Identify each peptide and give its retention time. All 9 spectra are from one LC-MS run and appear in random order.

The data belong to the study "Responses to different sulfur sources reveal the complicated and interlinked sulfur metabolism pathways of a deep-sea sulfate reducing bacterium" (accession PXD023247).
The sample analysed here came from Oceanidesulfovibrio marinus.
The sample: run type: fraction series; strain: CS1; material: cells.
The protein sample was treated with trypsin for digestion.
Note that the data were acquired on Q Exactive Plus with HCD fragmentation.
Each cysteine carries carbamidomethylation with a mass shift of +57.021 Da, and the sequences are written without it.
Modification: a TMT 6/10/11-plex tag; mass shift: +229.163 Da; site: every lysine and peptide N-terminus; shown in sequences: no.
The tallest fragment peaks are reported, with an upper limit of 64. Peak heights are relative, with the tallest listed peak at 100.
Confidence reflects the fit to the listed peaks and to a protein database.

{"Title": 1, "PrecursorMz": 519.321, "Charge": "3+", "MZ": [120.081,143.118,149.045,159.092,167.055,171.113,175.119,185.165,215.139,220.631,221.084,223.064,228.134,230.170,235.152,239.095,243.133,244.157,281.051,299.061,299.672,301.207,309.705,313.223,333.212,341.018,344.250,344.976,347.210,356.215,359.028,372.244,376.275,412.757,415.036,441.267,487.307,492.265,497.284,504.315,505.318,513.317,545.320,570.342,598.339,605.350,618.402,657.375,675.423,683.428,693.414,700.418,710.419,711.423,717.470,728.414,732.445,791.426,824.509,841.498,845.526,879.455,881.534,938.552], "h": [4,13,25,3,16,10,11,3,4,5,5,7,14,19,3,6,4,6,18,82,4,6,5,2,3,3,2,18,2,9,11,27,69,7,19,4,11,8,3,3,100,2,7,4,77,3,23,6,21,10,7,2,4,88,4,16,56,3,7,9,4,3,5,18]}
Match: AAPELLGGLEK [99%]
Fragment assignments: y2+ (505.318); b5+ (711.423); b4+ (598.339); y1+ (376.275); y5+ (732.445); b2+ (372.244); y3+ (618.402); y4+ (675.423); whole tag (230.170); b8+ (938.552); LGG internal (228.134); LG-CO internal (143.118); y2-H2O+ (487.307); a5+ (683.428); LG internal (171.113); ELL internal (356.215); b6+ (824.509); b5-H2O+ (693.414); b1+ (301.207); y2-H2O++ (244.157); y3++ (309.705); b7+ (881.534); EL internal (243.133); EL-CO internal (215.139); y6+ (845.526); a4+ (570.342); a2+ (344.250); parent-H2O+++ (513.317)
Eluted at 43.7 min

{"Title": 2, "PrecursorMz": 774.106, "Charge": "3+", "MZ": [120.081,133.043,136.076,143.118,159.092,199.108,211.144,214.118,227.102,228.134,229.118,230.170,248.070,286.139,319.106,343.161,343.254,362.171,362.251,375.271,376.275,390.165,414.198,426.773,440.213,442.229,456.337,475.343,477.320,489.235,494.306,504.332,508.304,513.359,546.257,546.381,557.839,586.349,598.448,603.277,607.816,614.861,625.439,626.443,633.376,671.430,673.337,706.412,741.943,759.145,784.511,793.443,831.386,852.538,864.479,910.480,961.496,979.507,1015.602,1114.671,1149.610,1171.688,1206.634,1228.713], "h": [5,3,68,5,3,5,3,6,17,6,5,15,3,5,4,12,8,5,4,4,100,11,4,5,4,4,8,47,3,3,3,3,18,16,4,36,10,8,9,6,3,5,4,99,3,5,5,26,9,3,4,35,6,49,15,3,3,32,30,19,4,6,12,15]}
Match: IIGIPEYVGGIDASCAVK [99%]
Fragment assignments: y1+ (376.275); b4+ (626.443); Y immonium (136.076); b6+ (852.538); y2+ (475.343); y3+ (546.381); y5+ (793.443); y7+ (979.507); b7+ (1015.602); y4+ (706.412); b8+ (1114.671); PE internal (227.102); b3+ (513.359); b10+ (1228.713); whole tag (230.170); y6+ (864.479); GGID internal (343.161); y10+ (1206.634); PEY internal (390.165); a4+ (598.448); b1+ (343.254); b2+ (456.337); GGI internal (228.134); PEYVGG internal (603.277); VGG internal (214.118); b9+ (1171.688); PE-CO internal (199.108); ID internal (229.118); GID internal (286.139); ASC internal (319.106); PEYVG internal (546.257); y9+ (1149.610); y7-H2O+ (961.496); IP internal (211.144); PEYV internal (489.235); C(cam) immonium (133.043); SC internal (248.070)
Eluted at 53.1 min

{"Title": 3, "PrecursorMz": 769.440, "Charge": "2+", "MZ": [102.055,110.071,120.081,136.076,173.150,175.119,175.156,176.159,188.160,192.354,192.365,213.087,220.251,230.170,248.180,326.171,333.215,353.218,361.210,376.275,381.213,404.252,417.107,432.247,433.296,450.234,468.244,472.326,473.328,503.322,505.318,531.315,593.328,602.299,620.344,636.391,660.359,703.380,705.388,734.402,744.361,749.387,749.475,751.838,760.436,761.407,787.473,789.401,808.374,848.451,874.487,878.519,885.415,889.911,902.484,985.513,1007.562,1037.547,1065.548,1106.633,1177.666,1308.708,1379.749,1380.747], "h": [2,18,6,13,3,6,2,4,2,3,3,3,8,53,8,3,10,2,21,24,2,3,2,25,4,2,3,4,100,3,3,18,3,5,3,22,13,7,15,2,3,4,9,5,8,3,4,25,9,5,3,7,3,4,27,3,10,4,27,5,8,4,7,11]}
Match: MAVEELYPK [99%]
Fragment assignments: y2+ (473.328); whole tag (230.170); b6+ (902.484); b7+ (1065.548); b2+ (432.247); b5+ (789.401); y1+ (376.275); y3+ (636.391); b1+ (361.210); b3+ (531.315); Y immonium (136.076); b4+ (660.359); a1+ (333.215); y6+ (1007.562); y4+ (749.475); parent-H2O++ (760.436); y8+ (1177.666); y5+ (878.519); y7+ (1106.633); a7+ (1037.547); a3+ (503.322); a2+ (404.252); a5+ (761.407); a6+ (874.487); E immonium (102.055)
Eluted at 39.8 min

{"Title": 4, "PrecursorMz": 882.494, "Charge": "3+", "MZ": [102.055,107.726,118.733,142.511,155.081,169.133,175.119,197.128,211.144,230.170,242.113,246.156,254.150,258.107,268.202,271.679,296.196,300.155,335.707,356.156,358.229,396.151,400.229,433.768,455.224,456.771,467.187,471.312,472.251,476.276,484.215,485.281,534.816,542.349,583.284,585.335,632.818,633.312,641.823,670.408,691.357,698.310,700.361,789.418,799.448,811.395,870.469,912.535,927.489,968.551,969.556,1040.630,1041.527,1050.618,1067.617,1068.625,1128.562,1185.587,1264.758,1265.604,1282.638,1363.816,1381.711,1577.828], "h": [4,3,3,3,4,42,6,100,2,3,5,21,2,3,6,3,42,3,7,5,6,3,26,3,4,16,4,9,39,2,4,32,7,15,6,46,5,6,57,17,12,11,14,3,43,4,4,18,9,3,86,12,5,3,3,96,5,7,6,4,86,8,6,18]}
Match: QLAQELGVPVVPGSNGAVDIPEAR [90%]
Fragment assignments: VP internal (197.128); b8+ (1068.625); b7+ (969.556); y13+ (1282.638); y13++ (641.823); y5+ (585.335); b5+ (799.448); VP-CO internal (169.133); VPV internal (296.196); y4+ (472.251); y2+ (246.156); y16+ (1577.828); b6+ (912.535); b4+ (670.408); b3+ (542.349); y6+ (700.361); a8+ (1040.630); y14++ (691.357); b2+ (471.312); y9+ (927.489); b11+ (1363.816); y12+ (1185.587); y1+ (175.119); y14+ (1381.711); b1+ (358.229); y13-NH3++ (633.312); PGSN internal (356.156); PGS internal (242.113); y11+ (1128.562); y10+ (1041.527); y13-H2O++ (632.818); y8+ (870.469); PG internal (155.081); y4-NH3+ (455.224); y13-NH3+ (1265.604); PGSNGA internal (484.215); E immonium (102.055); y16++ (789.418); QE internal (258.107); b8-H2O+ (1050.618); ELG internal (300.155); whole tag (230.170); GVP internal (254.150); IP internal (211.144)
Eluted at 48.7 min

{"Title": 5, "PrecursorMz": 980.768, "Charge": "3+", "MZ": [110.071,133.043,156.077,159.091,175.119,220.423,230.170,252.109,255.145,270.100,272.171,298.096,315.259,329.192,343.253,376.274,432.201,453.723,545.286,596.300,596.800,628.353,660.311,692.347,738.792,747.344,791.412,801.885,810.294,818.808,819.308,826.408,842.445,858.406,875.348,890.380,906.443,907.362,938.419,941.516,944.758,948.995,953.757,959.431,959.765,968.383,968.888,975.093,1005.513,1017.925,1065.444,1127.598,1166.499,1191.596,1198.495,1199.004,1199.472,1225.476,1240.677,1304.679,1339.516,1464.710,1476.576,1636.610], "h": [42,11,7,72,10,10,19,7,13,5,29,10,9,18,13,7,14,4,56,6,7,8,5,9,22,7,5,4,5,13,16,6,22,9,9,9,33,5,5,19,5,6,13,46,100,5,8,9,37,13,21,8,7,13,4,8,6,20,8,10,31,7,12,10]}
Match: LM[Oxidation]SDVDVWLCHNCGTCSDLCPR [99%]
Fragment assignments: parent-CH4SO+++ isotope (959.765); W immonium (159.091); y4+ (545.286); parent-CH4SO+++ (959.431); H immonium (110.071); b7+ (1005.513); b6+ (906.443); y11+ (1339.516); y2+ (272.171); y12++ (738.792); b6-CH4SO+ (842.445); y9+ (1065.444); y10+ (1225.476); b7-CH4SO+ (941.516); whole tag (230.170); y13++ isotope (819.308); y3+ (432.201); b1+ (343.253); y2-NH3+ (255.145); y13++ (818.808); b8+ (1191.596); y16++ (1017.925); y12+ (1476.576); C(cam) immonium (133.043); y13+ (1636.610); b9+ (1304.679); y1+ (175.119); CH internal (298.096); parent-NH3+++ (975.093); a1+ (315.259); b4+ (692.347); b12++ (858.406); y14++ (875.348); y15++ isotope (968.888); b9-CH4SO+ (1240.677); b8-CH4SO+ (1127.598); b18++ isotope (1199.004); b4-CH4SO+ (628.353); b10+ (1464.710); HN internal (252.109); y6+ (747.344); y5+ (660.311); CH-CO internal (270.100); y13-NH3++ (810.294); y15++ (968.383); b5+ (791.412); b13++ (938.419); b18++ (1198.495)
Eluted at 42.5 min

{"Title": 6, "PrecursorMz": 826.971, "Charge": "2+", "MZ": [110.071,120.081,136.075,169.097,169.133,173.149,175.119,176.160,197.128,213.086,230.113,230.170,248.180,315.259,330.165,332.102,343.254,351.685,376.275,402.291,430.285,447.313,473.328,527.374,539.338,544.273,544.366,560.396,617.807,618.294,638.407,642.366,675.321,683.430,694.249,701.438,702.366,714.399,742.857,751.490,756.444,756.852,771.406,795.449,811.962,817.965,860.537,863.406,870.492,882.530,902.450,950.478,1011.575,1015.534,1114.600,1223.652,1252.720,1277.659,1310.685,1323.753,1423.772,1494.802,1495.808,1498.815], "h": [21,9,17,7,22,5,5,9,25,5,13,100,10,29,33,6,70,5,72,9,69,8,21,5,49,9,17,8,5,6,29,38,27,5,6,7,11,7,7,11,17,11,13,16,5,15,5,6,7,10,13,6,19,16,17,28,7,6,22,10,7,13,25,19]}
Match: LSPDEMIVYK [99%]
Fragment assignments: whole tag (230.170); y1+ (376.275); b1+ (343.254); b2+ (430.285); y2+ (539.338); b4+ (642.366); y3+ (638.407); a1+ (315.259); y8+ (1223.652); y9+ (1310.685); y6+ (1011.575); Y immonium (136.075); b8+ (1114.600); b7+ (1015.534); parent-H2O++ (817.965); b6+ (902.450); b5+ (771.406); y4+ (751.490); y5+ (882.530); a2+ (402.291); b9+ (1277.659); PD internal (213.086)
Eluted at 45.0 min

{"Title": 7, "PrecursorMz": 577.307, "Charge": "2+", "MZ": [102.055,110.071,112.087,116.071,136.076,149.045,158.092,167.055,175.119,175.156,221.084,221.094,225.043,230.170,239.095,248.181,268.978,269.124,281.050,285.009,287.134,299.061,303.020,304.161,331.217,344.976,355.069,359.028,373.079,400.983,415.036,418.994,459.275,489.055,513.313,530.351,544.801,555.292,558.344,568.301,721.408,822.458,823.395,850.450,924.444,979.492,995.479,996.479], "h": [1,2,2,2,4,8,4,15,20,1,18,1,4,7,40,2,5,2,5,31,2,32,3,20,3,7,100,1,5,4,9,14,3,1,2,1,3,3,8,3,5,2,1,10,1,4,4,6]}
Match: TQVYEER [99%]
Fragment assignments: y1+ (175.119); y2+ (304.161); b5+ (850.450); b3+ (558.344); whole tag (230.170); b4+ (721.408); y1-NH3+ (158.092); b6+ (979.492); Y immonium (136.076); b2+ (459.275); b1+ (331.217); parent-H2O++ (568.301); y2-NH3+ (287.134); a5+ (822.458); R-NH3 immonium (112.087); E immonium (102.055); a3+ (530.351); y6+ (823.395)
Eluted at 12.0 min

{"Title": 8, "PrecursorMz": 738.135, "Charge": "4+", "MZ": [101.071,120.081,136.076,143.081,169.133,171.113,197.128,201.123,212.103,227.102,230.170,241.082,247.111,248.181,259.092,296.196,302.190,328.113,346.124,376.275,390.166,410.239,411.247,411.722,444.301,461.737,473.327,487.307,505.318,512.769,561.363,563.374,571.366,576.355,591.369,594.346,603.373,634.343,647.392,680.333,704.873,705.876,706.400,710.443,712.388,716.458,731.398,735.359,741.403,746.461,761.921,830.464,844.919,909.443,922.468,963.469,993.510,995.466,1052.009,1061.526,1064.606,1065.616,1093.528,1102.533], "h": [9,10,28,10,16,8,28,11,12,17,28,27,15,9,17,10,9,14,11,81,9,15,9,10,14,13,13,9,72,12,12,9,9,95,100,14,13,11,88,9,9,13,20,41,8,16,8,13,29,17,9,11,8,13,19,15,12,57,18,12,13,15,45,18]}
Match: M[Oxidation]IILVDDEDRENEGDLTVAAEK [99%]
Fragment assignments: y3+ (576.355); y4+ (647.392); y1+ (376.275); y2+ (505.318); b15++ (995.466); b17-H2O++ (1093.528); whole tag (230.170); b17++ (1102.533); b16++ (1052.009); y5+ (746.461); b4+ (716.458); b3+ (603.373); b13++ (909.443); TV internal (201.123); AA internal (143.081); y2-H2O+ (487.307); VA internal (171.113); b12++ (844.919)
Eluted at 40.1 min

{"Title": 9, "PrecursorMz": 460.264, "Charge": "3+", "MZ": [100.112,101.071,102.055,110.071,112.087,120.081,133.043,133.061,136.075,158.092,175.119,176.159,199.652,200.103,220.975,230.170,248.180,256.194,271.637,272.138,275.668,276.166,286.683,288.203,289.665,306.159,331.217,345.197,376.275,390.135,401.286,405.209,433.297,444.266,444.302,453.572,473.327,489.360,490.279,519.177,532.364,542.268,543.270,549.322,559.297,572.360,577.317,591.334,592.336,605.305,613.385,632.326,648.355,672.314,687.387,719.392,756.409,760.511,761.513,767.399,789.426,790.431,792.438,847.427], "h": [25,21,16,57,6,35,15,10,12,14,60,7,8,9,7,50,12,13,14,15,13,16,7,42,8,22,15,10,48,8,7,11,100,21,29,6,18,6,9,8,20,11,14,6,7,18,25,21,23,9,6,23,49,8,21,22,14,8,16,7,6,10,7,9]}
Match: TLQDCVGK [99%]
Fragment assignments: y2+ (433.297); whole tag (230.170); y1+ (376.275); b2+ (444.302); Q immonium (101.071); b4+ (687.387); y3+ (532.364); b3+ (572.360); C(cam) immonium (133.043); b1+ (331.217)
Eluted at 23.2 min